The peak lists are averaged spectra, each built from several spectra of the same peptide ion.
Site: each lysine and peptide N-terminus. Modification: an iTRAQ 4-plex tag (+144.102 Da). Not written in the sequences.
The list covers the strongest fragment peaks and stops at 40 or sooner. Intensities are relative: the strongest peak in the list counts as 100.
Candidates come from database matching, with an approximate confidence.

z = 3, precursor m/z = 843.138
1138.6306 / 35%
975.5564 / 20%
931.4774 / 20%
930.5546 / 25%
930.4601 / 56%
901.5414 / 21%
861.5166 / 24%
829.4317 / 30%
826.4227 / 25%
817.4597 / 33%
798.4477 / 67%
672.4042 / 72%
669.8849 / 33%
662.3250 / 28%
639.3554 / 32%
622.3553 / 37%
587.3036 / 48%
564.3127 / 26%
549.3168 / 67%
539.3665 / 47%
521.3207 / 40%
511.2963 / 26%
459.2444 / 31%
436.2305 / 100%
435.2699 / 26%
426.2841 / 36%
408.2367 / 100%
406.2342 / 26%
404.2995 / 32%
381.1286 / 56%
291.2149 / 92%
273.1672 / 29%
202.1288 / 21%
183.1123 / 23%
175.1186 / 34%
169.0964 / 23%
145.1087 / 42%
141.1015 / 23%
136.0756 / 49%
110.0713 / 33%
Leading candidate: LVSLDSGLLNSLGALTELQFHR
Match probability: 90%
Also possible: none in contention
Theoretical neutral mass: 2526.3928 Da
Explained intensity: 28%
Bond coverage: 5 of 21
What each peak is: H immonium (110.0713), whole tag (145.1087), y(1) (175.1186), b(3)-H2O (426.2841), y(3) (459.2444), b(4)-H2O (539.3665), y(4) (587.3036), b(5) (672.4042), b(7)-H2O (798.4477), y(6) (829.4317)

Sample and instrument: The sample is from Plasmodium falciparum. Fragmentation: HCD.